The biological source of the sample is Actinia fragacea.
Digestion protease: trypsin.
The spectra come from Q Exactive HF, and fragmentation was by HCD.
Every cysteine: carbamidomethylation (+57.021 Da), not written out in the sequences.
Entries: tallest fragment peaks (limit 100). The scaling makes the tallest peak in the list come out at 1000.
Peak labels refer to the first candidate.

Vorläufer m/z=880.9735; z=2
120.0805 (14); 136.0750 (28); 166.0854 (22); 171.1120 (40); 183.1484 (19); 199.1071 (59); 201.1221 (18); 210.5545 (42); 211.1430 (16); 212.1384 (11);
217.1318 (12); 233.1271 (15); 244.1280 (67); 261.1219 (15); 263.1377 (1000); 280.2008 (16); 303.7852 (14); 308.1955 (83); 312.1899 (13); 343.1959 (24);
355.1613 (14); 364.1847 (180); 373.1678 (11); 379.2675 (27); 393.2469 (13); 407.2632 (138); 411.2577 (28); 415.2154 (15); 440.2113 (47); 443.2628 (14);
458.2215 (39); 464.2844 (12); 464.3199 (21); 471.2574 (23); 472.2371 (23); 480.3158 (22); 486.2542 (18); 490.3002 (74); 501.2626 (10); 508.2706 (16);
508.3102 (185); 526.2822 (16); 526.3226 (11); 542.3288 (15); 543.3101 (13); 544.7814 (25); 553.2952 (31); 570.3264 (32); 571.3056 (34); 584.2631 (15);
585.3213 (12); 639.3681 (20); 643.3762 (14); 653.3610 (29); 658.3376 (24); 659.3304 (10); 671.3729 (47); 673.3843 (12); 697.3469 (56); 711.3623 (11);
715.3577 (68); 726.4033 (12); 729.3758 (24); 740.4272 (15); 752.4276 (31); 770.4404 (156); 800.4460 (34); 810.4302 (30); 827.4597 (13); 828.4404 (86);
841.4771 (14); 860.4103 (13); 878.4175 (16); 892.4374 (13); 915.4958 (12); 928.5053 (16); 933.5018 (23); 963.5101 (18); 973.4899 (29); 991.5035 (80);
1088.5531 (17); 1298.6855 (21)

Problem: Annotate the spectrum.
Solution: y(1) (166.0854), y(2) (263.1377), y(3) (364.1847), y(6) (673.3843), y(7) (770.4404), y(8) (933.5018), b(3) (244.1280), b(4) (343.1959), b(5) (458.2215), b(6) (571.3056), b(7) (658.3376), b(8) (715.3577), b(9) (828.4404), b(10) (991.5035), b(11) (1088.5531), b(13) (1298.6855), y(7)-H2O (752.4276), y(8)-H2O (915.4958), b(5)-H2O (440.2113), b(6)-H2O (553.2952), b(8)-H2O (697.3469), b(9)-H2O (810.4302), b(10)-H2O (973.4899), a(6) (543.3101), a(9) (800.4460), a(10) (963.5101), internal GI (171.1120), internal PI-CO (183.1484), internal TP (199.1071), internal LS (201.1221), internal PI (211.1430), internal YP-CO (233.1271), internal YP (261.1219), internal PPI (308.1955), internal DLSG (373.1678), internal PPIV (407.2632), internal PIVT (411.2577), internal VDLS (415.2154), internal IYPP (471.2574), internal PPIVT (508.3102), imm. F (120.0805), imm. Y (136.0750)

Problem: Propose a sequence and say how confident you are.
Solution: SGVVDLSGIYPPIVTPF
Confidence: 99%
Close rivals: nothing close

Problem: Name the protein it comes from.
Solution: 4-hydroxy-2-oxoglutarate aldolase, mitochondrial (LOC116307006, A0A6P8J0M2, Actinia tenebrosa), residues 61 to 77.